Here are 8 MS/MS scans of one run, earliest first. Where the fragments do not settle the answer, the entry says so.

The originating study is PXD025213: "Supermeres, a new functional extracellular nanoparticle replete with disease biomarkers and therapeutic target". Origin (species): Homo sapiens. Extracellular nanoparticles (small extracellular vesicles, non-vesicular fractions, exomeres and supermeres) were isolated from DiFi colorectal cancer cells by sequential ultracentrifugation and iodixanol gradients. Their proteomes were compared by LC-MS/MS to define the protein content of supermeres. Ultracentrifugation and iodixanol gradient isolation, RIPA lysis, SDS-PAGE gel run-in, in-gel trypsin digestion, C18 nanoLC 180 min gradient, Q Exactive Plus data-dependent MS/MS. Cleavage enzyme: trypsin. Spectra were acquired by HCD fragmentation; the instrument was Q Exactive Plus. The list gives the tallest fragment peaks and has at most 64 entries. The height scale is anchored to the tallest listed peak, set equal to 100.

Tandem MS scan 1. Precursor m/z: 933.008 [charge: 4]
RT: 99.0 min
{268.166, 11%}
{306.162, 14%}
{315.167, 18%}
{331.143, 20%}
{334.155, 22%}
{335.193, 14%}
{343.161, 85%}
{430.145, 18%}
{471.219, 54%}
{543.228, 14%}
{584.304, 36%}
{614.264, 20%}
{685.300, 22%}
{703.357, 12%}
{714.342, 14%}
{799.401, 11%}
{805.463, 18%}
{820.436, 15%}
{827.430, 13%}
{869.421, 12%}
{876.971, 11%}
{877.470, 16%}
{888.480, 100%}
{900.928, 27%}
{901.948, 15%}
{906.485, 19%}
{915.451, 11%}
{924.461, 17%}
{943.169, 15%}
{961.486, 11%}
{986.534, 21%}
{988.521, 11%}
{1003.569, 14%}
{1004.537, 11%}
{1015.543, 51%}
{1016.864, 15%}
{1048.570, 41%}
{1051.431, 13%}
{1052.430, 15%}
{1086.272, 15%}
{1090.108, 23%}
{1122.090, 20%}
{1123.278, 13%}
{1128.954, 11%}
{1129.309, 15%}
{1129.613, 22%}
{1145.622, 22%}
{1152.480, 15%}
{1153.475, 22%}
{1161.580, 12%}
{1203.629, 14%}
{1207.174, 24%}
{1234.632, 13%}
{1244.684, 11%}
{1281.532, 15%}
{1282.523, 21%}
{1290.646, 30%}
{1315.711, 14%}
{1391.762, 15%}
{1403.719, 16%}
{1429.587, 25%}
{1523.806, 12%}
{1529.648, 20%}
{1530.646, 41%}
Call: NDIQIVSLQSSEPHPHLDVLLFVEKPGSAQISTK with an M+2 precursor (85%)
Formula: C166H268N44O53; Cleavages seen: 12 of 33; Measured neutral mass: 3728.003 Da (M+2 peak)
Fragment assignments: 335.193 y3+ +STK, 888.480 y9+, 1145.622 y11+ +EK, 1244.684 y12+ +V, 1391.762 y13+ +F, 1090.108 y20++, 1207.174 y22++ +PH, 986.534 y27+++, 1015.543 y28+++ +S, 1048.570 y29+++ +V, 1086.272 y30+++ +I, 1128.954 y31+++ +Q, 343.161 b3+ +NDI, 471.219 b4+ +Q, 584.304 b5+ +I, 315.167 a3+

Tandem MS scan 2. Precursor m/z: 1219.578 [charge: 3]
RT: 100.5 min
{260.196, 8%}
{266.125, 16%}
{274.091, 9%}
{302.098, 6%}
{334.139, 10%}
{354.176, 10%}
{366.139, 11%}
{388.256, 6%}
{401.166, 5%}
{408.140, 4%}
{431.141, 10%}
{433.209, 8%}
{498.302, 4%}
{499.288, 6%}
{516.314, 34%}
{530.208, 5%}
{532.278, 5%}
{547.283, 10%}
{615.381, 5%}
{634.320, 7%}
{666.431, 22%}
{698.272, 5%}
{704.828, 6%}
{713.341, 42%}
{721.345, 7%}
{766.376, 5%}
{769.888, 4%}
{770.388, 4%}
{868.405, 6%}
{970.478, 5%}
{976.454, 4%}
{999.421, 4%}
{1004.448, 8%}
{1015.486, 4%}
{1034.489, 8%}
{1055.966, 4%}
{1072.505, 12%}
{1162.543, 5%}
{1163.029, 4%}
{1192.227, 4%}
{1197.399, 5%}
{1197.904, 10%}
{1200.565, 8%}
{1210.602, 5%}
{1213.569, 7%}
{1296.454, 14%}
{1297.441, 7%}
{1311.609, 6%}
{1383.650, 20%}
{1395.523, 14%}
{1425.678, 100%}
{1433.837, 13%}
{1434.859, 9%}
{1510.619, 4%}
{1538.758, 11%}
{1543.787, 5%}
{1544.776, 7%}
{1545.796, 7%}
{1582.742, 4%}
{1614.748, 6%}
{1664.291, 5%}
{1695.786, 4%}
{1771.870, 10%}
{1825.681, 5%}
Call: HQYYNQEWTLWDRFEVQGLQPNGEEM[Oxidation]TLK with an M+1 precursor (25%); or HQYYN[Deamidated]QEWTLWDRFEVQGLQPNGEEM[Oxidation]TLK (5%)
Measured neutral mass: 3655.712 Da (M+1 peak)
Fragment assignments (best match): 260.196 y2+ +LK, 766.376 y6+, 1034.489 y9+ +PNG, 1162.543 y10+ +Q, 1695.786 y27++, 266.125 b2+ +HQ, 1311.609 b20++, 970.478 y9-CH4SO+, 1197.904 precursor-CH4SO+++, 1213.569 precursor-NH3+++

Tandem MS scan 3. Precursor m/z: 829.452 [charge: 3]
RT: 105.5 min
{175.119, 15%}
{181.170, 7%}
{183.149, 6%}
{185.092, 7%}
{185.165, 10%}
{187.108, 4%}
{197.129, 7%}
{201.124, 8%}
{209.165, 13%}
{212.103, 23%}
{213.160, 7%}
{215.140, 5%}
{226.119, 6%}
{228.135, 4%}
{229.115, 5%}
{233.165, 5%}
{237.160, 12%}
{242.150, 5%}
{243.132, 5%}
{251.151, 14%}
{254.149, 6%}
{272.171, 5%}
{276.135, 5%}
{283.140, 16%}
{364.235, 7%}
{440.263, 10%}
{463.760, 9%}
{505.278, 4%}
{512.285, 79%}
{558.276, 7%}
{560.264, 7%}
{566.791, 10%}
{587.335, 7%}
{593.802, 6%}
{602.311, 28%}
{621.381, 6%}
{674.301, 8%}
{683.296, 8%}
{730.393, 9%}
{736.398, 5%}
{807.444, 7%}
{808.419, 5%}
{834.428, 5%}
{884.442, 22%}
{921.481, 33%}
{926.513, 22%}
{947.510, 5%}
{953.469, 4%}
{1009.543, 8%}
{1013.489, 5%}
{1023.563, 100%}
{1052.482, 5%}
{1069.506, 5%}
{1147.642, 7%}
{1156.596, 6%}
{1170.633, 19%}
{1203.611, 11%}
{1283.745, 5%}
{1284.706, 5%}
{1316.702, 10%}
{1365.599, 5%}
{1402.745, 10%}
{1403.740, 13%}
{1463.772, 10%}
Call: LHLSGIDANPNALFPPVE[Methyl]FPAPR (90%)
Formula: C116H176N30O31; Cleavages seen: 16 of 22; Measured neutral mass: 2485.334 Da
Fragment assignments: 175.119 y1+ +R, 272.171 y2+ +P, 440.263 y4+ +PA, 587.335 y5+ +F, 730.393 y6+ +E[Methyl], 926.513 y8+ +PV, 463.760 y8++, 1023.563 y9+ +P, 512.285 y9++, 1170.633 y10+ +F, 251.151 b2+ +LH, 364.235 b3+ +L, 621.381 b6+ +SGI, 736.398 b7+ +D, 807.444 b8+ +A, 921.481 b9+ +N, 566.791 b11++ +PN, 1203.611 b12+ +A, 602.311 b12++, 1316.702 b13+ +L, 1463.772 b14+ +F, 1156.596 b22++, 1009.543 y19-H2O++, 558.276 b11-NH3++, 593.802 b12-NH3++, 197.129 internal PV, 201.124 internal LS, 212.103 internal NP, 215.140 internal VE[Methyl]-CO, 243.132 internal VE[Methyl], 283.140 internal ANP

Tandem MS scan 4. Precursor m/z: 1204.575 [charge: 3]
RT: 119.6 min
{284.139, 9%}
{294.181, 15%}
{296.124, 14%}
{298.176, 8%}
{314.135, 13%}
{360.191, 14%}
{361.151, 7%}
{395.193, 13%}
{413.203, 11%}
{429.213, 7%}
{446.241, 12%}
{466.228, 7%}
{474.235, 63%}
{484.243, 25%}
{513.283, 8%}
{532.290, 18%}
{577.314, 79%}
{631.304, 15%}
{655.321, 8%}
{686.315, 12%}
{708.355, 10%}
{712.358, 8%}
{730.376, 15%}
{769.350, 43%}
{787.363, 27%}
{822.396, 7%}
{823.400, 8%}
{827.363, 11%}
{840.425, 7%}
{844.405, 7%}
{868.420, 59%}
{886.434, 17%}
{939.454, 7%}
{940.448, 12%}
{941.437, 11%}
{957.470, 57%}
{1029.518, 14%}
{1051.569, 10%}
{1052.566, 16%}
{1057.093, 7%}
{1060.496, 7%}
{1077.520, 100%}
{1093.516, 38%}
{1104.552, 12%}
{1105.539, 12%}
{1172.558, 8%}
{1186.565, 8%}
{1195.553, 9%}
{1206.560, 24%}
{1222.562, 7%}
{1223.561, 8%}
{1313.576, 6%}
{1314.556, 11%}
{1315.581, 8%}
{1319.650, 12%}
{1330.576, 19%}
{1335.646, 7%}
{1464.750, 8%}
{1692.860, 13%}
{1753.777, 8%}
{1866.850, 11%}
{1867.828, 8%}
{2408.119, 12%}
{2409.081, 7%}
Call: VFAAEC[Carbamidomethyl]VC[Carbamidomethyl]RIINQC[Carbamidomethyl]ENANSAHFDIALAQEMK with an M+2 precursor (35%); or VFAAEC[Carbamidomethyl]VC[Carbamidomethyl]RIINQC[Carbamidomethyl]EN[Deamidated]ANSAHFDIALAQEMK with an M+1 precursor (5%)
The 1 Da shift has two readings: isotope or deamidation.
Measured neutral mass: 3610.703 Da (M+2 peak)
Fragment assignments (best match): 360.191 y6++, 823.400 y15++, 1206.560 b10+, 1319.650 b11+ +I, 708.355 b12-H2O++

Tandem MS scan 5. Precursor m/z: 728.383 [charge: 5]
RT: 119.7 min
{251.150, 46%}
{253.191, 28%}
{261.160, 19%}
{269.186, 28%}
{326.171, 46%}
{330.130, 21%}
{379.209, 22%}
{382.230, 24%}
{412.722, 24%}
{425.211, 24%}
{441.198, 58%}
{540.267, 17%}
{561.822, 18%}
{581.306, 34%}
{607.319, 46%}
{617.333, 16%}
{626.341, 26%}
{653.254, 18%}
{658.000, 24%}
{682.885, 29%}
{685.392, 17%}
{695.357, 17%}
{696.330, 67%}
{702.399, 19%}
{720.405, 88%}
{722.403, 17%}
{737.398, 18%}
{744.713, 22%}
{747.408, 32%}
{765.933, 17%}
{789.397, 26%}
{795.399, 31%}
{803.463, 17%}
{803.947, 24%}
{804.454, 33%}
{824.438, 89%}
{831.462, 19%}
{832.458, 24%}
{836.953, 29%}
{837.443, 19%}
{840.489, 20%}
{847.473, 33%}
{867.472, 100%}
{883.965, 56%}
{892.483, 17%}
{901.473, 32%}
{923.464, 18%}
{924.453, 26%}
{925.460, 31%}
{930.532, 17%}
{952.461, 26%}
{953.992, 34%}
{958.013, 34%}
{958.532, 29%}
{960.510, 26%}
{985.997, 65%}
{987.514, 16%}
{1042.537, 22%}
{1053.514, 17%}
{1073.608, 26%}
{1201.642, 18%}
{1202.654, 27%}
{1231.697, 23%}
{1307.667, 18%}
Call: AAHVLDIFPIDDVFLGM[Oxidation]C[Carbamidomethyl]LELEGLKPASHSGIR with an M+1 precursor (90%)
Formula: C163H258N42O48S2; Cleavages seen: 14 of 32; Measured neutral mass: 3636.879 Da (M+1 peak)
Fragment assignments: 824.438 y8+, 412.722 y8++, 561.822 y11++ +GLK, 626.341 y12++ +E, 682.885 y13++ +L, 747.408 y14++ +E, 803.947 y15++ +L, 883.965 y16++ +C[Carbamidomethyl], 985.997 y18++ +GM[Oxidation], 1042.537 y19++ +L, 695.357 y19+++, 379.209 b4+, 607.319 b6+ +LD, 720.405 b7+ +I, 867.472 b8+ +F, 1307.667 b12+, 617.333 y12-H2O++, 953.992 y18-CH4SO++, 702.399 b7-H2O+, 326.171 internal PID, 330.130 internal DDV, 441.198 internal PIDD, 540.267 internal PIDDV, 804.454 y15++ isotope

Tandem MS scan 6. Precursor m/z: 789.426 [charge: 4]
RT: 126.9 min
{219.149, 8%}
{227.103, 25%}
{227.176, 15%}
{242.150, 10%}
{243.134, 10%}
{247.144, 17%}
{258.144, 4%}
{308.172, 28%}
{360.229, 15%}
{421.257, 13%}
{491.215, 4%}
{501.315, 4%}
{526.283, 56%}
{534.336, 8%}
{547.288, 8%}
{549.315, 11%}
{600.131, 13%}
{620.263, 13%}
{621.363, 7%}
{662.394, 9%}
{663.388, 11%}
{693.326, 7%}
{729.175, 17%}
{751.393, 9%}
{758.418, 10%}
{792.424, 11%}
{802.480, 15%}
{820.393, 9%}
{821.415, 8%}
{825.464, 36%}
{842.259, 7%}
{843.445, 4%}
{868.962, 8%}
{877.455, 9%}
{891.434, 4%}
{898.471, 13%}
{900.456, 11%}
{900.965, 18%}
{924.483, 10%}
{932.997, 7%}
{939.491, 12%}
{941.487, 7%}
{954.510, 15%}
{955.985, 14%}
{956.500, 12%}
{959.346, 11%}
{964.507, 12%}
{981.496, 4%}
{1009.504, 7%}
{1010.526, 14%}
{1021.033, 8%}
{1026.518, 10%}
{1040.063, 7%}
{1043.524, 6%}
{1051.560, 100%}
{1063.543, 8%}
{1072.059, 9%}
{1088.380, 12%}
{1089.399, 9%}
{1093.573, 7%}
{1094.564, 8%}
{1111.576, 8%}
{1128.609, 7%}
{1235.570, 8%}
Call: LGHILEEFATLQDEAEKVDAALHTM[Oxidation]LLK with an M+3 precursor (90%)
Formula: C140H227N35O45S; Cleavages seen: 13 of 27; Measured neutral mass: 3153.675 Da (M+3 peak)
Fragment assignments: 621.363 y5+, 758.418 y6+ +H, 1128.609 y10+, 900.456 y16++, 964.507 y17++ +Q, 1021.033 y18++ +L, 308.172 b3+ +LGH, 421.257 b4+ +I, 534.336 b5+ +L, 663.388 b6+ +E, 792.424 b7+ +E, 939.491 b8+ +F, 1010.526 b9+ +A, 1111.576 b10+ +T, 955.985 y17-NH3++, 1093.573 b10-H2O+, 547.288 b10-H2O++, 900.965 y16++ isotope

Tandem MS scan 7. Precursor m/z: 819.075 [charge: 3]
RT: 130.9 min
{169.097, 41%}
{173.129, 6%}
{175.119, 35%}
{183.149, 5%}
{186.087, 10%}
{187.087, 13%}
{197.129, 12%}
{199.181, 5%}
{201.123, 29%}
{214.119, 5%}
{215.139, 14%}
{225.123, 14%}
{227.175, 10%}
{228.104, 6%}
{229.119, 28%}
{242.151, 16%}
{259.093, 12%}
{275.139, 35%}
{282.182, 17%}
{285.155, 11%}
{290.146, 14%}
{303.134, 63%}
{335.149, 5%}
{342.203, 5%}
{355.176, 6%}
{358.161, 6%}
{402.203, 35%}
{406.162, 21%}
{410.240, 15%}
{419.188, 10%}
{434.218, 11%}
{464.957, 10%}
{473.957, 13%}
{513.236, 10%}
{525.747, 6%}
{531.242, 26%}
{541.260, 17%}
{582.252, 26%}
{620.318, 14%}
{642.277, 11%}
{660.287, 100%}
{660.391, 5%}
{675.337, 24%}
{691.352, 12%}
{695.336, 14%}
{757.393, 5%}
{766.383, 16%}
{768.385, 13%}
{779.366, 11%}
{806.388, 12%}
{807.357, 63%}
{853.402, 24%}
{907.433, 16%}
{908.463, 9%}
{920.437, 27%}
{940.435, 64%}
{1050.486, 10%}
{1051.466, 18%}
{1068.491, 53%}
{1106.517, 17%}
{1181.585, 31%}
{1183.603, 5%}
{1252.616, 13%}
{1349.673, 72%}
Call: [Delta:H(2)C(2)]-EFVEEFIWPAIQSSALYEDR (90%)
Cleavages seen: 17 of 19; Measured neutral mass: 2454.203 Da
Fragment assignments: 175.119 y1+ +R, 290.146 y2+ +D, 419.188 y3+ +E, 582.252 y4+ +Y, 695.336 y5+ +L, 853.402 y7+ +SA, 940.435 y8+ +S, 1068.491 y9+ +Q, 1181.585 y10+ +I, 1252.616 y11+ +A, 1349.673 y12+ +P, 675.337 y12++, 768.385 y13++ +W, 303.134 b2+ +[Delta:H(2)C(2)]-EF, 402.203 b3+ +V, 531.242 b4+ +E, 660.287 b5+ +E, 807.357 b6+ +F, 920.437 b7+ +I, 1106.517 b8+ +W, 1050.486 y9-H2O+, 1051.466 y9-NH3+, 525.747 y9-H2O++, 513.236 b4-H2O+, 642.277 b5-H2O+, 275.139 a2+, 779.366 a6+, 169.097 internal PA, 201.123 internal VE-CO, 229.119 internal VE, 242.151 internal IQ, 259.093 internal EE, 282.182 internal PAI, 355.176 internal WPA, 358.161 internal VEE, 406.162 internal EEF, 410.240 internal PAIQ

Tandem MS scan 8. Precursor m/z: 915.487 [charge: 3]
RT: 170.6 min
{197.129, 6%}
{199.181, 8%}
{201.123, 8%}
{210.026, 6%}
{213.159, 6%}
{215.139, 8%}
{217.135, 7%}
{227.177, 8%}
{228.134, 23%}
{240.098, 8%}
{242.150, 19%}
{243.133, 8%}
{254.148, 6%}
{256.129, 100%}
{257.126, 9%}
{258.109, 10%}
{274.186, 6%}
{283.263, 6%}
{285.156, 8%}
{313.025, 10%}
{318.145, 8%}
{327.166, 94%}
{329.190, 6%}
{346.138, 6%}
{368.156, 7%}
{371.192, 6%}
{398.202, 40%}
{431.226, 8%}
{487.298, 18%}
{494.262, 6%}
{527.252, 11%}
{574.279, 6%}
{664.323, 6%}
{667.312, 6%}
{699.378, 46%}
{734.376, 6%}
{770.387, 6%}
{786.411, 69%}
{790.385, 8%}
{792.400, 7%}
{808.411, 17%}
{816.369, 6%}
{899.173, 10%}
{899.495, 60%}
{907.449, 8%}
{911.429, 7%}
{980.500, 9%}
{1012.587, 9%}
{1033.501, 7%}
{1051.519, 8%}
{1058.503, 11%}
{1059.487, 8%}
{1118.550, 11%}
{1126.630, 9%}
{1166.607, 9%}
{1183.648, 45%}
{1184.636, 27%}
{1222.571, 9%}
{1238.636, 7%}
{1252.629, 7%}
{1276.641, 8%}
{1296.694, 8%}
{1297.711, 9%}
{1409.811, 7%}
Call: [Carbamyl]-AAAAAEQQQFYLLLGNLLSPDNVVR (50%)
Measured neutral mass: 2743.439 Da
Fragment assignments: 274.186 y2+ +VR, 487.298 y4+ +NV, 699.378 y6+ +PD, 786.411 y7+ +S, 899.495 y8+ +L, 1012.587 y9+ +L, 1126.630 y10+ +N, 1183.648 y11+ +G, 1409.811 y13+ +LL, 257.126 b3+ +[Carbamyl]-AAA, 1059.487 b10+, 1222.571 b11+ +Y, 1166.607 y11-NH3+, 285.156 internal LGN